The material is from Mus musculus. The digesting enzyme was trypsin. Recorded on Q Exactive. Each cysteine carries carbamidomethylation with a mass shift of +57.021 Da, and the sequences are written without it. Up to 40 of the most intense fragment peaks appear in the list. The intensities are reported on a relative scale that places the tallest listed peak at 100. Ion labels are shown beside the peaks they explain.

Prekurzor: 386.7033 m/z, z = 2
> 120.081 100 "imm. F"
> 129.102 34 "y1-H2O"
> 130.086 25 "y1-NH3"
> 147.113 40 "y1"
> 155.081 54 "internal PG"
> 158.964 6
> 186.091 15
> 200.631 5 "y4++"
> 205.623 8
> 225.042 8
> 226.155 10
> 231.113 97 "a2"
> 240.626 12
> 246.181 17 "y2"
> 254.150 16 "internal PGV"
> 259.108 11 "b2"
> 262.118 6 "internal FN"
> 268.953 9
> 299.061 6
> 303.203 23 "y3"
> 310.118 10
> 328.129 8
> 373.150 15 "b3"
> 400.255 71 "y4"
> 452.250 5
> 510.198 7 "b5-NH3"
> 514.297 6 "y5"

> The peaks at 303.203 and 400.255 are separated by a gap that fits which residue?
That is a gap of 97.052, so it matches proline (P) (residue mass 97.053).

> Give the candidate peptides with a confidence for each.
  (pyro)-QFNPGVK | 99%

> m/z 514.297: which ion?
The signal at m/z 514.297 is annotated y5: the last 5 residues (NPGVK), charge 1+.

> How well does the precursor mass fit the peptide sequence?
Taking 386.7030 as the calculated m/z, the error equals +0.7 ppm.

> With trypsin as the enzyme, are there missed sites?
Missed sites: 0.